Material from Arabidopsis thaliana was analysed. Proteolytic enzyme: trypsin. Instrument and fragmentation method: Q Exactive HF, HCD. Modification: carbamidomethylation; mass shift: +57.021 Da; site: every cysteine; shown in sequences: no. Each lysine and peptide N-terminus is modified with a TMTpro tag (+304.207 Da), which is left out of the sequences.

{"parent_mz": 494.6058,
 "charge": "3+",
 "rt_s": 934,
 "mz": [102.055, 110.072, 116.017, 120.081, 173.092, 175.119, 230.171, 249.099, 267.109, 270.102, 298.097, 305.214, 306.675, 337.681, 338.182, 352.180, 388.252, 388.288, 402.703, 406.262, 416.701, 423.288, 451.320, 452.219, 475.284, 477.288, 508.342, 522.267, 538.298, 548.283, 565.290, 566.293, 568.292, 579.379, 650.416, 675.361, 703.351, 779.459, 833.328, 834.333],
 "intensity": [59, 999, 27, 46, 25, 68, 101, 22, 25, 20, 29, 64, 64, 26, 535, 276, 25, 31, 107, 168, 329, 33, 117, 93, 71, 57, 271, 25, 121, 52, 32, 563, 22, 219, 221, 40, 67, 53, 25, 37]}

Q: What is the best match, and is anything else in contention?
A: TCHEAAGK (confident)

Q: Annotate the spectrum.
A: 110.072 is imm. H, 566.293 is b2+, 416.701 is b4++, 352.180 is b3++, 508.342 is y2+, 650.416 is y4+, 579.379 is y3+, 406.262 is b1+, 538.298 is a2+, 451.320 is y1+, 452.219 is b5++, 703.351 is b3+, 305.214 is tag ion, 102.055 is imm. E, 779.459 is y5+, 548.283 is b2-H2O+, 675.361 is a3+, 298.097 is int. CH, 267.109 is int. HE, 249.099 is int. HE-H2O, 270.102 is int. CH-CO

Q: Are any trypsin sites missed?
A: None were missed.

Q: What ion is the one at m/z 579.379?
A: m/z 579.379 is labelled y3+, which refers to the last 3 residues (AGK), charge 1+.

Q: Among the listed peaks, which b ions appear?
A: b1, b2, b3, b4 and b5.